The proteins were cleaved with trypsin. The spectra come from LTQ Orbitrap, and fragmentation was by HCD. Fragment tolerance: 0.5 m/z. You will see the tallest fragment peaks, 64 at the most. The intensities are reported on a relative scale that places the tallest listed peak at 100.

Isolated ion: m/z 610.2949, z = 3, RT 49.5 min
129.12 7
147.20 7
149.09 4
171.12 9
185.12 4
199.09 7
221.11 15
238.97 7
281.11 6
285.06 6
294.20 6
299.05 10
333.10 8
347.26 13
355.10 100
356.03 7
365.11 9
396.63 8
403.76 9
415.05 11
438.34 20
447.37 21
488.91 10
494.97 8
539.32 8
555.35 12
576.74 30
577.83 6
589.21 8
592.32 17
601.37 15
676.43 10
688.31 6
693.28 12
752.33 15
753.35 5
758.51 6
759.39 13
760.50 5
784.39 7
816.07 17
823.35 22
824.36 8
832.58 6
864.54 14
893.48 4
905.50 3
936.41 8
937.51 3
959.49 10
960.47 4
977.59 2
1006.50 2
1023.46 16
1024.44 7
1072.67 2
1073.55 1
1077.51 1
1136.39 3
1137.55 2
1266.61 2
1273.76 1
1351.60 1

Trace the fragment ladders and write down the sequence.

The precursor ion (m/z 610.2949, charge 3+) has a neutral mass of 1827.863 Da.

In the y series, reading runs from the C-terminus and begins at water plus a proton (19.018):
y1 147.20: +128.18 = K/Q
y2 294.20: +147.00 = maybe F, or M(+15.99)
y3 365.11: +70.91 = A
y5 592.32: +227.21 = a gap, perhaps A + R, or K/Q + V, or L/I + N
y6 752.33: +160.01 = C(+57.02)
y7 823.35: +71.02 = A
y8 936.41: +113.06 = L/I
y9 1023.46: +87.05 = S
y11 1273.76: +250.30 = a gap, perhaps H + L/I, or S + Y
Mass difference, last y ion to MH+: 555.11 = a gap, left open

The b-ion series, read from the N-terminus, with a start of 1.007 (one proton):
b2 199.09: +198.08 = a gap, perhaps P + T, or V + V
b? 693.28: +494.19 = a gap, left open
b? 893.48: +200.20 = a gap, perhaps A + E, or L/I + S, or T + V
b? 1006.50: +113.02 = L/I
b? 1077.51: +71.01 = A
b? 1351.60: +274.09 = a gap, perhaps C(+57.02) + N, or H + H

The complement of y 1273.76 lies 357.03 from b 199.09: a gap, left open
The complement of y 1273.76 lies 137.16 from b 693.28: H
The complement of y 1023.46 lies 113.14 from b 693.28: L/I
The complement of y 592.32 lies 114.04 from b 1351.60: N
The complement of y 365.11 lies 113.17 from b 1351.60: L/I

These singly charged ions give only part of the sequence: [gap 198.08][gap 357.03]HLSLAC(cam)NLA[gap 147.00](K/Q). I and L are not distinguished.

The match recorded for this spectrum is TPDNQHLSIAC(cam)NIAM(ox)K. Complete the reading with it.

The gap of 198.08 is TP, calculated 198.100.
The gap of 357.03 is DNQ, calculated 357.128.
The gap of 147.00 is M(ox), calculated 147.035.
The whole peptide comes to 1827.861 Da, against 1827.863 measured.

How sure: very strong, 99%
Identified fragments: 129.12 y1-H2O, 147.20 y1, 171.12 a2, 199.09 b2, 294.20 y2, 347.26 b6++, 365.11 y3, 403.76 b7++, 438.34 b8-H2O++, 447.37 b8++, 494.97 b9-H2O++, 576.74 y15+++, 592.32 y5, 676.43 b12++, 693.28 b6, 752.33 y6, 753.35 y6 isotope, 758.51 y13++, 759.39 b14-H2O++, 816.07 y14++, 823.35 y7, 824.36 y7 isotope, 864.54 y15++, 893.48 b8, 936.41 y8, 937.51 y8 isotope, 1006.50 b9, 1023.46 y9, 1024.44 y9 isotope, 1077.51 b10, 1273.76 y11, 1351.60 b12